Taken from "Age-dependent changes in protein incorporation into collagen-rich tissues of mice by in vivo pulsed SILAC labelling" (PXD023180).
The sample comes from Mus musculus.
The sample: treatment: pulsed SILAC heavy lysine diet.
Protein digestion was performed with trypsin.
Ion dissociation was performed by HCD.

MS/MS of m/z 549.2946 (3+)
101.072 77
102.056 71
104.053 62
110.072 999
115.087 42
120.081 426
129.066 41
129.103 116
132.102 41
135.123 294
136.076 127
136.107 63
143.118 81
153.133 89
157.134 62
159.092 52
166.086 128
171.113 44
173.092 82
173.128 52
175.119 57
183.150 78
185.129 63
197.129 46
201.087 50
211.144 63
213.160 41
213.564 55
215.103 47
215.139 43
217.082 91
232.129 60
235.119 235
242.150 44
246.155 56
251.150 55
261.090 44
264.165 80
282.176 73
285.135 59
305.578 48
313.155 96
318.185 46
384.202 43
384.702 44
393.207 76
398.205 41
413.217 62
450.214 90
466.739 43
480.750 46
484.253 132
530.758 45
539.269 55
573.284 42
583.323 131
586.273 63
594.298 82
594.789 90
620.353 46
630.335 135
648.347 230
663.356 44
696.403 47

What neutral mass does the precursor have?
1644.862 Da. Working: subtract the proton mass 1.00728 from the m/z, then multiply by 3.

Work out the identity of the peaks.
153.133 → y1
282.176 → y2
413.217 → y3
484.253 → y4
583.323 → y5
696.403 → y6
171.113 → b2
663.356 → b7
135.123 → y1-H2O
136.107 → y1-NH3
264.165 → y2-H2O
143.118 → a2
101.072 → Imm-Q
102.056 → Imm-E
104.053 → Imm-M
110.072 → Imm-H

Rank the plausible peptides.
GLGHQVATDALVAMEK(+6)
Probability: 0.99

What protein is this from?
RNA-splicing ligase RtcB homolog (Rtcb, Q99LF4), residues 264 to 279.

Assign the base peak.
The peak at m/z 110.072 is Imm-H: the immonium ion of histidine.

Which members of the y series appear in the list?
y1, y2, y3, y4, y5 and y6.